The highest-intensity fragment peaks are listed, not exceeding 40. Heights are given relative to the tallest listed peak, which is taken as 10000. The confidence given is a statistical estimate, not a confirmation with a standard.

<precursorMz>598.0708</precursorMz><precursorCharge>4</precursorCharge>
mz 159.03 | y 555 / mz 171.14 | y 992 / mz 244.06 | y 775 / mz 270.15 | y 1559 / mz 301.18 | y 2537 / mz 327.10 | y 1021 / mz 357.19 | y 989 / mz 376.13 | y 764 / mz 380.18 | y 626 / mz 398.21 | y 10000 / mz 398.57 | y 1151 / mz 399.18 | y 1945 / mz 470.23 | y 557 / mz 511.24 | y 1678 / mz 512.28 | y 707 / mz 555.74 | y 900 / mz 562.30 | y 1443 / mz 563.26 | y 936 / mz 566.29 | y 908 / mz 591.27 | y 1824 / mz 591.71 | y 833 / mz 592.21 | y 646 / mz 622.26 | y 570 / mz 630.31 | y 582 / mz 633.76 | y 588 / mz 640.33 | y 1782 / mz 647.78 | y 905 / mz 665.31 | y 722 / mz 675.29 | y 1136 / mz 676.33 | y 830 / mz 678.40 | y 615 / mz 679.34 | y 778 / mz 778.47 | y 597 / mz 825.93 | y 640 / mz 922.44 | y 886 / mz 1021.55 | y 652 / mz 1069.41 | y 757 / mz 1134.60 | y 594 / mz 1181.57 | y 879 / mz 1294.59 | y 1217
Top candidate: IGEGC(cam)IVMLHALIQDVEIPPGK
Probability: 0.99
Elemental formula: C106H177N27O31S2; Precursor error: -0.2 ppm; Source protein: Carboxysome assembly protein CcmM (Tery_3849, Q10XY3); Residues: 129-150; Taxon: Trichodesmium erythraeum; Neutral mass: 2388.254 Da; Order not fixed by the main ion series: I1-G2, E3-G4, C5-I6, V7-H10, I13-D15, P20-K22
Fragment assignments:
301.18,y3
398.21,y4
511.24,y5
640.33,y6
678.40,y18^3+
171.14,b2
357.19,b4
630.31,b6
555.74,b10^2+
1181.57,b11
591.27,b11^2+
1294.59,b12
647.78,b12^2+
825.93,b15^2+
380.18,y4-18
622.26,y6-18
512.28,y5 isotope

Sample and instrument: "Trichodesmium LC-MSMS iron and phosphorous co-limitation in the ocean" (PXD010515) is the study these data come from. Sample species: Trichodesmium erythraeum IMS101. The sample: strain: IMS101. Protease: trypsin. Instrument of acquisition: Orbitrap Fusion. The fragment scans are low resolution (about ±0.5 m/z).